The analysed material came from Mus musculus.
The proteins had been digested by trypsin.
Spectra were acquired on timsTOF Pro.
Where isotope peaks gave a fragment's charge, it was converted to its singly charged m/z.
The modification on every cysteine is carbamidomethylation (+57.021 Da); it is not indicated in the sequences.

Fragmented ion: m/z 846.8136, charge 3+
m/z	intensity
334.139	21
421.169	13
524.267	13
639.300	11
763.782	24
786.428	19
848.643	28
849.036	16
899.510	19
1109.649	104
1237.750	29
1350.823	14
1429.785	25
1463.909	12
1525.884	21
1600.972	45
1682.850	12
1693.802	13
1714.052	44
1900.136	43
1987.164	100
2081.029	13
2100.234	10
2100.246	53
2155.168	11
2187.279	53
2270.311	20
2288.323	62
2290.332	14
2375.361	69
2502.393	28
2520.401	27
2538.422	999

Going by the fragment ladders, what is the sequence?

The precursor sits at m/z 846.8136 with charge 3+, so the neutral mass is 2537.419 Da.

y-ion ladder, read starting at the C-terminus, from H2O plus a proton (19.018):
y ion 786.428: +767.410 = a gap (residues unknown)
y ion 899.510: +113.082 = L/I
y ion 1109.649: +210.139 = maybe L/I + P; order not shown
y ion 1237.750: +128.101 = K
y ion 1350.823: +113.073 = L/I
y ion 1463.909: +113.086 = L/I
y ion 1600.972: +137.063 = H
y ion 1714.052: +113.080 = L/I
y ion 1900.136: +186.084 = W
y ion 1987.164: +87.028 = S
y ion 2100.246: +113.082 = L/I
y ion 2187.279: +87.033 = S
y ion 2288.323: +101.044 = T
y ion 2375.361: +87.038 = S
Intact peptide (MH+) less the final y ion: 163.07 = Y

b ladder, starting at 1.007 for a proton, read from the N-terminus:
b ion 639.300: +638.293 = a gap (residues unknown)
b ion 1429.785: +790.485 = a gap (residues unknown)

What the steps support is YSTSLSWLHLLK<210.139>L<767.410>; they leave the rest open. Leu and Ile weigh the same, so both are written L.

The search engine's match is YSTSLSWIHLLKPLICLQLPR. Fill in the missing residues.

PL weighs 210.137, for the gap of 210.139.
C(cam)LQLPR weighs 767.411, for the gap of 767.410.
Peptide mass: 2537.419 Da (calculated).

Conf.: 0.99
Fragment matches:
m/z 334.14: b3-H2O
m/z 421.17: b4-H2O
m/z 639.30: b6
m/z 786.43: y6
m/z 899.51: y7
m/z 1109.65: y9
m/z 1237.75: y10
m/z 1350.82: y11
m/z 1429.79: b12
m/z 1463.91: y12
m/z 1600.97: y13
m/z 1714.05: y14
m/z 1900.14: y15
m/z 1987.16: y16
m/z 2100.25: y17
m/z 2187.28: y18
m/z 2270.31: y19-H2O
m/z 2288.32: y19
m/z 2375.36: y20
m/z 2538.42: precursor